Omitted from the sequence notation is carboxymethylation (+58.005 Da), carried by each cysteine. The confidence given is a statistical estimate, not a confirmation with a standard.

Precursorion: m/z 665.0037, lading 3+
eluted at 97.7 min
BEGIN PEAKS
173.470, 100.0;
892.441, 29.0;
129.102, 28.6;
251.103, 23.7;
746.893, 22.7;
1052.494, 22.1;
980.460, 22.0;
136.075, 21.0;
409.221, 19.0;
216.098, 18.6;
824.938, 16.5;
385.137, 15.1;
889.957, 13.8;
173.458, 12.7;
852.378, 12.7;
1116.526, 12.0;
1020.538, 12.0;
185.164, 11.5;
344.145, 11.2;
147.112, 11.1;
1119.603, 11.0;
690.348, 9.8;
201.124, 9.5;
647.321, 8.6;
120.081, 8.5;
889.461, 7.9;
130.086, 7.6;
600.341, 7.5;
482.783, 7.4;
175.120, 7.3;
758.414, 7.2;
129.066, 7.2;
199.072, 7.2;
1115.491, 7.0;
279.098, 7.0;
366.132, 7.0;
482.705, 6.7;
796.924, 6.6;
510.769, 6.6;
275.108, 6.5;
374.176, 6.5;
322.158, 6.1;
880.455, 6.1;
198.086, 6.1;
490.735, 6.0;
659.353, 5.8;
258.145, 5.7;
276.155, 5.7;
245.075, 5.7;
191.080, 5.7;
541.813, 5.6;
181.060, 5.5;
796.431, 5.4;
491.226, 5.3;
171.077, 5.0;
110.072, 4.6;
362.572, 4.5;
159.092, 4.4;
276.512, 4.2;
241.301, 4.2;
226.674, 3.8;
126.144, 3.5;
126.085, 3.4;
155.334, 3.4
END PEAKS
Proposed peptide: TNEGVLCVVKPLNYEEK (prob. 99%)
Modified residues: only the fixed ones | Formula: C87H141N21O30S | Monoisotopic mass: 1991.9874 Da | Mass error: +0.9 ppm | Bond coverage: 10 of 16 | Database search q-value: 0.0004 | Source protein: Desmocollin-2 (DSC2, Q02487) | Residues: 412-428 | Organism: Homo sapiens | Order not shown by the fragments: T1-N2, C7-V8, P11-E15
Assignments:
129.102,y1-H2O
130.086,y1-NH3
136.075,imm Y
147.112,y1
198.086,b2-H2O
199.072,b2-NH3
216.098,b2
258.145,y2-H2O
276.155,y2
374.176,internal-VLC
385.137,b4-NH3
510.769,y8^2
690.348,y11^2
746.893,y12^2
796.431,y13^2
824.938,y14^2
880.455,y15-H2O^2
889.461,y15^2
889.957,y15^2 isotope
892.441,y7
1020.538,y8
1119.603,y9

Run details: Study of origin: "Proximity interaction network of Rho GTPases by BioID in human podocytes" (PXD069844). The sample was prepared from Homo sapiens. Conditions of this sample: material: immortalized podocytes, streptavidin pulldown; treatment: BioID bait Rac1; genotype: nucleotide-free mutant. Proteolysis was carried out with trypsin. The mass spectrometer used for acquisition was Orbitrap Fusion.